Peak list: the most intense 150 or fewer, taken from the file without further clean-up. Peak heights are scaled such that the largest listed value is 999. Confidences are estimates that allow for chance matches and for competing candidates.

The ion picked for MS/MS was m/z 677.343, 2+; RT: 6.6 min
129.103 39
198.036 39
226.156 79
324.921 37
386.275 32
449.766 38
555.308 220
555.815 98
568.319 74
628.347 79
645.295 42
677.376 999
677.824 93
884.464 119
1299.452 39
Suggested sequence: EDPKAGQPEQVR (0.90)
Formula: C56H92N18O21 | Theoretical neutral mass: 1352.6684 Da | Source protein: Tim44 domain-containing protein (C3Y92_04160, A0A4P6HMY5) | Residues: 278-289
Explained peaks:
226.156,internal-PK
555.308,y_10++
555.815,y_10++ iso1
628.347,y_5
884.464,y_8

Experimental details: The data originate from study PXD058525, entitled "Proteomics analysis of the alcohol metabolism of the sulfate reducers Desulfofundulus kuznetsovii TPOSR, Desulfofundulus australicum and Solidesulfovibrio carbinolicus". The sample: material: cells; genotype: wild type; treatment: electron donor: ethanol; dose: 20 mM; medium: sulfate basal medium with cobalt and vitamin B12; time: mid-exponential phase. Proteins were subjected to digestion with trypsin. Instrument used: Orbitrap Exploris 480. Fragmentation used: HCD.